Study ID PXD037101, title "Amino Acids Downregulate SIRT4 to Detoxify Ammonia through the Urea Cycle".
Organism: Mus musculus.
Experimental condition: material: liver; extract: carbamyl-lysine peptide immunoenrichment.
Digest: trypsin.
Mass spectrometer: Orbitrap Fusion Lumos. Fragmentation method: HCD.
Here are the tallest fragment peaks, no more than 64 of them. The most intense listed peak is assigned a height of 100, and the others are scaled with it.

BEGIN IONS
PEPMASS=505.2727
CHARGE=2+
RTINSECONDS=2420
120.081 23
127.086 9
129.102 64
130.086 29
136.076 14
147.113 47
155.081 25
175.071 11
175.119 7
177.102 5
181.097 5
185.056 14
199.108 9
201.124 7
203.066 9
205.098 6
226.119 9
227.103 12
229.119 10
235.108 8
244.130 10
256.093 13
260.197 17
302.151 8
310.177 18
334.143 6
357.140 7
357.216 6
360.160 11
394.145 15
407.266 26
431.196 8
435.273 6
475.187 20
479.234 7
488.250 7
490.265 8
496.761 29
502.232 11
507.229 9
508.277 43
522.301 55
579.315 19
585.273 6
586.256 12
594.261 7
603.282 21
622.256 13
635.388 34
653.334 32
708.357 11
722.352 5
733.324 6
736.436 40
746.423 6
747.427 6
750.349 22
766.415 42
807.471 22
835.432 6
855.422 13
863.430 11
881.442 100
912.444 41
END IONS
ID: KDIMDFLK
Est. probability: 99%
Next best: n/a
Molecular formula: C46H76N10O13S
Monoisotopic mass: 1008.5314 Da
Share of listed intensity explained: 58%
Bond coverage: 7 of 7
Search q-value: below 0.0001
Precursor neutral mass: 1008.531 Da
Order not shown by the fragments: none
Fragment annotation: 120.081 (F immonium), 129.102 (y1-H2O), 130.086 (y1-NH3), 147.113 (y1), 201.124 (int DI-CO), 226.119 (b2-H2O), 227.103 (b2-NH3), 229.119 (int DI), 244.130 (b2), 260.197 (y2), 357.216 (b3), 360.160 (int DIM), 394.145 (int MDF), 407.266 (y3), 475.187 (int DIMD), 488.250 (b4), 496.761 (prec-NH3++), 507.229 (int IMDF), 522.301 (y4), 585.273 (b5-H2O), 586.256 (b5-NH3), 603.282 (b5), 653.334 (y5), 722.352 (a6), 733.324 (b6-NH3), 750.349 (b6), 766.415 (y6), 863.430 (b7), 881.442 (y7)